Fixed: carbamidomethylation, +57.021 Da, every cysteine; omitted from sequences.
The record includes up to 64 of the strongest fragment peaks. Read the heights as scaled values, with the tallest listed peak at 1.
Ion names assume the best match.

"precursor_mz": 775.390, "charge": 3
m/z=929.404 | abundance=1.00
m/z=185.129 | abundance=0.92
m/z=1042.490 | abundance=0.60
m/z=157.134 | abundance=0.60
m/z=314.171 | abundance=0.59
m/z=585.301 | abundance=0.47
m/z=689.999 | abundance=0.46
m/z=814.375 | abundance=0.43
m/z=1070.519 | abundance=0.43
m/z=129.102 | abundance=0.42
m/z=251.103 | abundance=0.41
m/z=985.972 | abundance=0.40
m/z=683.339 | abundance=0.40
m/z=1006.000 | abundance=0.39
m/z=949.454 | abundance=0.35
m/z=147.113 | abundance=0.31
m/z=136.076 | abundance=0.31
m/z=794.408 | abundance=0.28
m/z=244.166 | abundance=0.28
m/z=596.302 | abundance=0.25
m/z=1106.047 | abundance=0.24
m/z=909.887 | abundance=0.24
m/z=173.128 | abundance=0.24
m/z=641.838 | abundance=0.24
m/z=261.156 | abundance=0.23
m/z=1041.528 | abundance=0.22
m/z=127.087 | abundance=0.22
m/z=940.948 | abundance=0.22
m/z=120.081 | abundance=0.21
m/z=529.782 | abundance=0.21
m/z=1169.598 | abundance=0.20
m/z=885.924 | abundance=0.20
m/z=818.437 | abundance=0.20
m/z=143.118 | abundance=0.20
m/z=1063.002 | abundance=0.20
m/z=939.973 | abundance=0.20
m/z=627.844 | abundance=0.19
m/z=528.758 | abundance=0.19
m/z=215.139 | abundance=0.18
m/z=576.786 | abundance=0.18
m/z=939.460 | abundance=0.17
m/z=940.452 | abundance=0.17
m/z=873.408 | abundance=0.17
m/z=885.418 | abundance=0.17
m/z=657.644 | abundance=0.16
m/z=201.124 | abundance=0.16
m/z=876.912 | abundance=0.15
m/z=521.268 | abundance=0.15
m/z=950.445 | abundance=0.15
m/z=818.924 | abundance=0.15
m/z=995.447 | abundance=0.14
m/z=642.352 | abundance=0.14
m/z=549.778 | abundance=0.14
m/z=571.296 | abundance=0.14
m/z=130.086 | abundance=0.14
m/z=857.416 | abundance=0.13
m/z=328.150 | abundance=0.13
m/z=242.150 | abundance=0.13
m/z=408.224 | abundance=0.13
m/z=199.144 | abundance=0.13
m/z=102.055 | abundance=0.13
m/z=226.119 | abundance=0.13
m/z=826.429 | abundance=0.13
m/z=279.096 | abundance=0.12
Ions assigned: 147.113 = y1; 261.156 = y2; 408.224 = y3; 596.302 = y5; 683.339 = y6; 814.375 = y7; 929.404 = y8; 1042.490 = y9; 885.418 = y15²⁺; 949.454 = y16²⁺; 1006.000 = y17²⁺; 1070.519 = y18²⁺; 1106.047 = y19²⁺; 185.129 = b2; 314.171 = b3; 1041.528 = b9; 521.268 = b9²⁺; 1169.598 = b10; 585.301 = b10²⁺; 641.838 = b11²⁺; 129.102 = y1-H2O; 130.086 = y1-NH3; 876.912 = y15-NH3²⁺; 940.452 = y16-H2O²⁺; 940.948 = y16-NH3²⁺; 576.786 = b10-NH3²⁺; 950.445 = b17-NH3²⁺; 157.134 = a2; 242.150 = int. LQ; 102.055 = imm(E); 120.081 = imm(F); 885.924 = y15²⁺ 13C
Candidate: LAELQQRSDQLLDMSSTFNK
Confidence: firm, 99%
Mods: none
Molecular formula: C98H162N28O35S
Share of listed intensity explained: 61%
Backbone bonds with an ion: 15 of 19
From protein: Vesicle-associated membrane protein 5 (VAMP5, O95183)
Location: 34-53
Observed mass: 2323.148 Da

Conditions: The sample is from Homo sapiens. Sample details: material: colorectal tissue, microdissected cells (FFPE); clinical group: cancer. Digested with trypsin. Precursor fragmentation: HCD.